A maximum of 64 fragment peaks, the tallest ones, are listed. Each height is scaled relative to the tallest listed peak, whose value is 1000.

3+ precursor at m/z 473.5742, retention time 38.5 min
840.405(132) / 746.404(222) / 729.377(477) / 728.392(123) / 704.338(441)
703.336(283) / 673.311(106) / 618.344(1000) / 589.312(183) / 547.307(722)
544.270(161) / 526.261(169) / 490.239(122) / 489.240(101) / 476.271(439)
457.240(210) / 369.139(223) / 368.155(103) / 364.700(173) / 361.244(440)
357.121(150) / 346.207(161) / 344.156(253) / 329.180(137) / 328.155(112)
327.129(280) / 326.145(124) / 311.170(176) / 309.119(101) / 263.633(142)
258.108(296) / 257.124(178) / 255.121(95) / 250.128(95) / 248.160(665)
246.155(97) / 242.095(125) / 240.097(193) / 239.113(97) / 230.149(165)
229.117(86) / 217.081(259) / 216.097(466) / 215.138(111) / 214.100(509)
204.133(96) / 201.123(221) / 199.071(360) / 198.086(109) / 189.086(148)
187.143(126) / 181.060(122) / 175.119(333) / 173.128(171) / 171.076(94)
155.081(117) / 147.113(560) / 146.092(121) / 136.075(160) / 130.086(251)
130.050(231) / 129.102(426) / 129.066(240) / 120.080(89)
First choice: ISQQSEQAADLTK - 0.99
Modifications: none; Monoisotopic mass: 1417.7049 Da; Mass error: -2.9 ppm; Matched intensity: 65%; Cleavages seen: 11 of 12; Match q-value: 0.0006; Measured neutral mass: 1417.701 Da; Residues whose order the peaks leave open: I1-S2
Peak identities:
147.113  y1
248.160  y2
361.244  y3
476.271  y4
547.307  y5
618.344  y6
746.404  y7
201.123  b2
329.180  b3
457.240  b4
544.270  b5
673.311  b6
129.102  y1-H2O
130.086  y1-NH3
230.149  y2-H2O
728.392  y7-H2O
729.377  y7-NH3
364.700  y7-H2O^2
311.170  b3-H2O
526.261  b5-H2O
173.128  a2
187.143  internal-LT-CO
189.086  internal-SE-CO
198.086  internal-SQ-H2O
199.071  internal-SE-H2O
215.138  internal-LT
216.097  internal-SQ
217.081  internal-SE
229.117  internal-DL
240.097  internal-EQ-H2O
257.124  internal-QQ
258.108  internal-EQ
326.145  internal-SQQ-H2O
344.156  internal-SQQ

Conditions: The analysed material came from Marchantia polymorpha. Proteins were subjected to digestion with trypsin. MS/MS on Orbitrap Exploris 480, fragmentation by HCD.